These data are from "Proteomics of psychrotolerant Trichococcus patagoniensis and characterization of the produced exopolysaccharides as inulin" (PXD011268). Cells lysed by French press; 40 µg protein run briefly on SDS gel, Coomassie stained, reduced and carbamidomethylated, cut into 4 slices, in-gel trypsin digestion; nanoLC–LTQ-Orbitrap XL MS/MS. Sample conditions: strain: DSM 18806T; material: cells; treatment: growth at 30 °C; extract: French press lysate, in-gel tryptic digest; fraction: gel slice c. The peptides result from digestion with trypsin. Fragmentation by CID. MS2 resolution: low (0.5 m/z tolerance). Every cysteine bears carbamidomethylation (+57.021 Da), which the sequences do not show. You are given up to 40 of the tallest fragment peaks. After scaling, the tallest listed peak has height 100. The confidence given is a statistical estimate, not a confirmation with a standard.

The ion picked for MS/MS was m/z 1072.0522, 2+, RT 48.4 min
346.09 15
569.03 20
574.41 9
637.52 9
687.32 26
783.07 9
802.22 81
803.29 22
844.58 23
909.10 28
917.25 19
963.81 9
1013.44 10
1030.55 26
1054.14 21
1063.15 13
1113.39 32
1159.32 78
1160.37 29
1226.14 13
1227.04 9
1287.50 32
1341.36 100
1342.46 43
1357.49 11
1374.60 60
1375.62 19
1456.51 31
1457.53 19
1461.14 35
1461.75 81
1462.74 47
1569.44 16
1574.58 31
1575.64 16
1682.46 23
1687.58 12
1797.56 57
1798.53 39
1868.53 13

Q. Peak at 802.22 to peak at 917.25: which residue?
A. Difference 115.03, in line with aspartate (D) (residue mass 115.03).

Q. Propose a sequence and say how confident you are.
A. YYELLSSKELDDILDAGAK
Probability: 99%
Runners-up: none close

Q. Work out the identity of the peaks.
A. 1341.36 is b11+, 802.22 is y8+, 1461.75 is y14+, 1159.32 is y11+, 1374.60 is y13+, 1797.56 is b15+, 1462.74 is y14+ iso1, 1342.46 is b11+ iso1, 1798.53 is b15+ iso1, 1287.50 is y12+, 1113.39 is b9+, 1456.51 is b12+, 1574.58 is y15+, 1160.37 is y11+ iso1, 909.10 is y17++, 687.32 is y7+, 1030.55 is y10+, 1682.46 is b14+, 844.58 is y16++, 803.29 is y8+ iso1, 569.03 is b4+, 917.25 is y9+, 1375.62 is y13+ iso1, 1457.53 is b12+ iso1, 1569.44 is b13+, 1575.64 is y15+ iso1, 346.09 is y4+, 1868.53 is b16+, 1063.15 is precursor-H2O++, 1687.58 is y16+, 1357.49 is y13-NH3+, 1013.44 is y10-NH3+, 574.41 is y6+

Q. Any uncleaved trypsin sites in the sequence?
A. Missed sites: 1, after K8.

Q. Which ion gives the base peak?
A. The ion at m/z 1341.36 is b11+, corresponding to the first 11 residues (YYELLSSKELD), charge 1+.